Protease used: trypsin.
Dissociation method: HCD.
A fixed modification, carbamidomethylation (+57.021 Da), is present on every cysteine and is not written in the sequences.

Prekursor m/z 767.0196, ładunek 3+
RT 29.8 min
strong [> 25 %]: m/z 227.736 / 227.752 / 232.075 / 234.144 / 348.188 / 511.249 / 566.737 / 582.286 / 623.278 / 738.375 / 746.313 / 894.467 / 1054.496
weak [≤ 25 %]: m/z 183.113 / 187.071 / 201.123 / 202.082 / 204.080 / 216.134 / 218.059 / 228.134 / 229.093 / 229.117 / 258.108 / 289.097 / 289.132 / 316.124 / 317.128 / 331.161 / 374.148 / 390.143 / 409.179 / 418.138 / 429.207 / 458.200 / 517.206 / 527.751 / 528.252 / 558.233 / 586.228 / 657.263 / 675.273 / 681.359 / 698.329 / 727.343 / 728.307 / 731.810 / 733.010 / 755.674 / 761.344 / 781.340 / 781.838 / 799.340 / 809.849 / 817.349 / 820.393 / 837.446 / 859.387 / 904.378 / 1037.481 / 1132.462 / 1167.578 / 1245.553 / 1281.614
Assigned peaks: y2 = 234.144 | y3 = 348.188 | y4 = 511.249 | y5 = 582.286 | y6 = 681.359 | y7 = 738.375 | y8 = 837.446 | y9 = 894.467 | y10 = 1054.496 | y10^2 = 527.751 | y11 = 1167.578 | y12 = 1281.614 | y13^2 = 698.329 | b2 = 232.075 | b3 = 289.097 | b4 = 418.138 | b5 = 517.206 | b7 = 675.273 | b8 = 746.313 | b9 = 817.349 | b10 = 904.378 | b12 = 1132.462 | b13 = 1245.553 | y2-H2O = 216.134 | y3-NH3 = 331.161 | y10-NH3 = 1037.481 | b6-H2O = 586.228 | b7-H2O = 657.263 | b8-H2O = 728.307 | b9-H2O = 799.340 | a2 = 204.080 | a4 = 390.143 | precursor-NH3^3 = 761.344 | internal GE = 187.071 | internal EV-CO = 201.123 | internal SN = 202.082 | internal CG = 218.059 | internal NI = 228.134 | internal NN = 229.093 | internal EV = 229.117 | internal AGE = 258.108 | internal SNN = 316.124 | internal CGV = 317.128 | internal CGVG = 374.148 | internal SNNI = 429.207 | y10^2 iso1 = 528.252
Putative peptide: CAGEVSAAASNNICGVGVAYNSK
Certainty: very strong, 99%
Competing matches: none in contention
Elemental formula: C93H151N29O35S2 | Error: +0.0 ppm | Intensity explained: 74% | Backbone bonds with an ion: 19 of 22 | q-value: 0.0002